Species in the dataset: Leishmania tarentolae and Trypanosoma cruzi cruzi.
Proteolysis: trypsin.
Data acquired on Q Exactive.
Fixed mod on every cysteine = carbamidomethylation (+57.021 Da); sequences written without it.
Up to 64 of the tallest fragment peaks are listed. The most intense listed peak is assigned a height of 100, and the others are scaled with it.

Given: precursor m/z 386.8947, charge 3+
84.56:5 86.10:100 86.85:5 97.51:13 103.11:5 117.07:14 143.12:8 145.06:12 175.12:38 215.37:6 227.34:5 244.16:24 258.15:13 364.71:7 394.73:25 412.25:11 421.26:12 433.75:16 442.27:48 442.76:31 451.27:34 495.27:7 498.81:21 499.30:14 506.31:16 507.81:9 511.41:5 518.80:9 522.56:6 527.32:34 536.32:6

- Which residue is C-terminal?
  Arginine [R].

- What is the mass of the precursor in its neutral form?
  First m/z − 1.00728, then × 3: 1157.662 Da.

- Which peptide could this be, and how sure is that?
  1. SGLLSVDRRR (confidence 99%)

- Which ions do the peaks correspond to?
  86.10 (L/I immonium), 117.07 (a2), 145.06 (b2), 175.12 (y1), 244.16 (y3(2+)), 258.15 (b3), 394.73 (y6(2+)), 442.27 (y7-H2O(2+)), 442.76 (y7-NH3(2+)), 451.27 (y7(2+)), 498.81 (y8-H2O(2+)), 499.30 (y8-NH3(2+)), 507.81 (y8(2+)), 527.32 (y9-H2O(2+)), 536.32 (y9(2+))

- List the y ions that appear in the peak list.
  y1, y3, y6, y7, y8 and y9.

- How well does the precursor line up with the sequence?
  Calc. m/z 386.8949, error -0.5 ppm.